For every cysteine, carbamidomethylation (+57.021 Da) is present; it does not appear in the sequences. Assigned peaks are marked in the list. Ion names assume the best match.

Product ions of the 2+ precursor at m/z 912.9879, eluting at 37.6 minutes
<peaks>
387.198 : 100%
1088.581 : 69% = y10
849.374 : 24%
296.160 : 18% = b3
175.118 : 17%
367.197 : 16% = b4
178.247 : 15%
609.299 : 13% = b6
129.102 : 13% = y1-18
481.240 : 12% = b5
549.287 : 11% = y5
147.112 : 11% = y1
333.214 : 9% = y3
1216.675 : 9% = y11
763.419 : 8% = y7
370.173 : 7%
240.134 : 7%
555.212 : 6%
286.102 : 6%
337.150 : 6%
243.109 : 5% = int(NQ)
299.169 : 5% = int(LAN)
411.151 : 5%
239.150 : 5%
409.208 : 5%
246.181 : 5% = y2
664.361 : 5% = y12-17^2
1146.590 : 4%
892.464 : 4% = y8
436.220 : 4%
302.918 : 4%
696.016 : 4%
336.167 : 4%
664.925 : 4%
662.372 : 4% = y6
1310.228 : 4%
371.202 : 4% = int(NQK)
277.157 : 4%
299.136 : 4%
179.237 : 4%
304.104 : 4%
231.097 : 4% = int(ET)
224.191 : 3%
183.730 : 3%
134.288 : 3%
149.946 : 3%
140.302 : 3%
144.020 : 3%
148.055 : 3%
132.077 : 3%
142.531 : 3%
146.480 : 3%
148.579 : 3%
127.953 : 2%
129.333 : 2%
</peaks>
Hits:
  [-18.0106]-EALANQKPVETISESVK: 75%
  other: 25%
Precursor neutral mass: 1823.961 Da

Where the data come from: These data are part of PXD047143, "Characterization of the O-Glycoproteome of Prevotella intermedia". The sample was taken from Prevotella intermedia ATCC 25611 = DSM 20706. Recorded for this sample: strain: ATCC 25611. Cleaved with trypsin. Note that the instrument was Orbitrap Fusion Lumos.